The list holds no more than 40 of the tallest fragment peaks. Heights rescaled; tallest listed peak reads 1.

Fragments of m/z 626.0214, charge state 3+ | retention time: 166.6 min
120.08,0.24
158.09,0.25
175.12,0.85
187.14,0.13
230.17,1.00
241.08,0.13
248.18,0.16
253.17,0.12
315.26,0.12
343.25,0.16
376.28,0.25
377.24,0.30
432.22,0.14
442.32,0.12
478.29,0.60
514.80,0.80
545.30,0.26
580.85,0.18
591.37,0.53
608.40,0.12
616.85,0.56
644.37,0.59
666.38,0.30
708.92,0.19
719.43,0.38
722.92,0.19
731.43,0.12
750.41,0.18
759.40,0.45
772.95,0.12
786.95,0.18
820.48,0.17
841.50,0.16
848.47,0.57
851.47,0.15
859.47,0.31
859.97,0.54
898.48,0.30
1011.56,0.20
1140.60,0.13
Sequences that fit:
1) (tmt)-FTLQELRDVLQER (confidence 0.99)
Formula: C80[13C]4H139N22[15N]O25
Calculated mass: 1875.0417 Da
Precursor mass error: +0.4 ppm
Explained intensity: 76%
Cleavages seen: 11 of 12
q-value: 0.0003
Taxon: Homo sapiens
Matched peaks: 120.08 Imm-F, 158.09 y1-17, 175.12 y1, 230.17 whole tag, 377.24 b1, 432.22 y3, 478.29 b2, 514.80 y8(2+), 545.30 y4, 591.37 b3, 616.85 b8(2+), 644.37 y5, 666.38 b9(2+), 719.43 b4, 722.92 b10(2+), 750.41 y12(2+), 759.40 y6, 786.95 b11(2+), 820.48 a5, 848.47 b5, 851.47 b12(2+), 898.48 y7-17, 1011.56 y8-17, 1140.60 y9-17

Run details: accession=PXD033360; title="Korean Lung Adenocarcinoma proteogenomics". This sample is of Homo sapiens origin. Recorded for this sample: material: lung tissue; clinical group: never-smoker lung adenocarcinoma without EGFR or ALK alteration; extract: tryptic peptides, high-pH reversed-phase fraction, global proteome; fraction: 11. The digest was prepared with trypsin. Acquisition details: instrument Q Exactive, fragmentation HCD.